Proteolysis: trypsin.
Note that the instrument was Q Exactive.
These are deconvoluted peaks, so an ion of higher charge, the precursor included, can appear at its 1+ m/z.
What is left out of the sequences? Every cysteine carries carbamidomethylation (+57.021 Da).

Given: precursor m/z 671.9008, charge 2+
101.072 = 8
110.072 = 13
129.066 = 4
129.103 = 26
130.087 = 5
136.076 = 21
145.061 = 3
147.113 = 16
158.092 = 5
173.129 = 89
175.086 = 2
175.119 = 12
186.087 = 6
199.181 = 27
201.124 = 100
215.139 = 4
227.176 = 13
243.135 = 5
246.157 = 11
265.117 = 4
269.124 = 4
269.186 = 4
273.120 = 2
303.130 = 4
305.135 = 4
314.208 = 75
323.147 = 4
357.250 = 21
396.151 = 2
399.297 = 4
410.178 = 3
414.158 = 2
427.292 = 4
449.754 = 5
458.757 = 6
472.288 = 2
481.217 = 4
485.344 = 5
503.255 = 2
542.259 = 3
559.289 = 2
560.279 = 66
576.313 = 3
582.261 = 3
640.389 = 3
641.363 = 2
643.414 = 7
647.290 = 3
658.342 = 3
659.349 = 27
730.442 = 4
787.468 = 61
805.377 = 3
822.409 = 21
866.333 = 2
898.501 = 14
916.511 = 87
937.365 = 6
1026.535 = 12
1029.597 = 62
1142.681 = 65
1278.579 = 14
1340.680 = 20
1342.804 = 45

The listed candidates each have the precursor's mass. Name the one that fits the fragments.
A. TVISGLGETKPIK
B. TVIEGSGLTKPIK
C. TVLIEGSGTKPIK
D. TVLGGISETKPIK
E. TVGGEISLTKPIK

C, sequence TVLIEGSGTKPIK. A count of matched b and y ions gives 7 for A, 7 for B, 13 for C, 7 for D and 5 for E.

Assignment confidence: confident, 99%
Peak identities: b2 201.124; a2 173.129; y9 916.511; b3 314.208; y11 1142.681; y10 1029.597; y8 787.468; prec 1342.804; internal LI-CO 199.181; y1-H2O 129.103; y3 357.250; y1 147.113; y9-H2O 898.501; internal LI 227.176; y6 643.414; y9++ 458.757; y1-NH3 130.087; y9-H2O++ 449.754; y4 485.344; internal IE 243.135; a4 399.297; y7 730.442; internal GSGT 303.130; internal IE-CO 215.139; b4 427.292; internal GS 145.061